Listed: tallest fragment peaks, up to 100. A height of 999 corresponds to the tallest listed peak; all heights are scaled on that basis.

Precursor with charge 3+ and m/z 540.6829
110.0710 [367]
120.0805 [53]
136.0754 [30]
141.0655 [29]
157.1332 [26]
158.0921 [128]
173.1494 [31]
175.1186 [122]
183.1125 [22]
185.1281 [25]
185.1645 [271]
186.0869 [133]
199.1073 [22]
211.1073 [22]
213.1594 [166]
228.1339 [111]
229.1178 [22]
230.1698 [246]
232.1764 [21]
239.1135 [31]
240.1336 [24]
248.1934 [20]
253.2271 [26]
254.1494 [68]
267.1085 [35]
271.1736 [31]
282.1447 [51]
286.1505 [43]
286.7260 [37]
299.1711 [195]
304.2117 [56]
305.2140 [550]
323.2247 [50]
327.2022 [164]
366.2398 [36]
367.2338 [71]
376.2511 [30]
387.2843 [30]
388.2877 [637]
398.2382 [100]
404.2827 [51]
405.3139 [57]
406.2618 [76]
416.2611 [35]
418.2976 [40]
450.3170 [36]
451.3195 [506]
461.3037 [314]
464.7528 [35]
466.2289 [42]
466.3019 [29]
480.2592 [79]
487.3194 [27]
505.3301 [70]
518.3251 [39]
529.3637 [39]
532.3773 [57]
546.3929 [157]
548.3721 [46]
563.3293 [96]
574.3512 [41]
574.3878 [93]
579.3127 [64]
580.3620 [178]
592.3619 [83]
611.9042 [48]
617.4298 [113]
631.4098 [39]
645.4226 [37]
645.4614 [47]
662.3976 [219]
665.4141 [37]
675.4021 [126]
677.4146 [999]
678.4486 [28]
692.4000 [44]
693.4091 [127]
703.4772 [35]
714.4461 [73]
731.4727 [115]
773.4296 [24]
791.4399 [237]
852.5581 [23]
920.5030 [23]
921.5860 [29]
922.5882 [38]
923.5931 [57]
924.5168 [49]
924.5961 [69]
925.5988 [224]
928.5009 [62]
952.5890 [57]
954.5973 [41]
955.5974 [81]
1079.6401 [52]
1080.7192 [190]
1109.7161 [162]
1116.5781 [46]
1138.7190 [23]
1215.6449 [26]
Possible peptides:
- VLNALK(tmtpro)PEK(tmtpro) (confidence 99%)
Intensity explained: 37% | Bond coverage: 7 of 8 | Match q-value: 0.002 | Source protein: Monofunctional C1-tetrahydrofolate synthase, mitochondrial (Mthfd1l, Q3V3R1) | Location: 168-176 | Observed mass: 1619.027 Da | Order not shown by the fragments: V1-L2
Annotated peaks: 677.4146 (y3) | 305.2140 (tag ion) | 451.3195 (y1) | 185.1645 (a2) | 299.1711 (int LNA) | 580.3620 (y2) | 213.1594 (b2) | 327.2022 (b3) | 1109.7161 (y4) | 731.4727 (int NALK(tmtpro)) | 617.4298 (int ALK(tmtpro)) | 398.2382 (b4) | 563.3293 (y2-17) | 611.9042 (y5^2)

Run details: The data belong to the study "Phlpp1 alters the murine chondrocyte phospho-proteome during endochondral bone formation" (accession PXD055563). The sample under study is from Mus musculus. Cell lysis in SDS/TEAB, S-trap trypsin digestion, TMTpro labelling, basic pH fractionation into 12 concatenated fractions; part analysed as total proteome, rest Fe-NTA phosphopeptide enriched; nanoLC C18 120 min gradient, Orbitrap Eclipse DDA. Digestion was done with trypsin.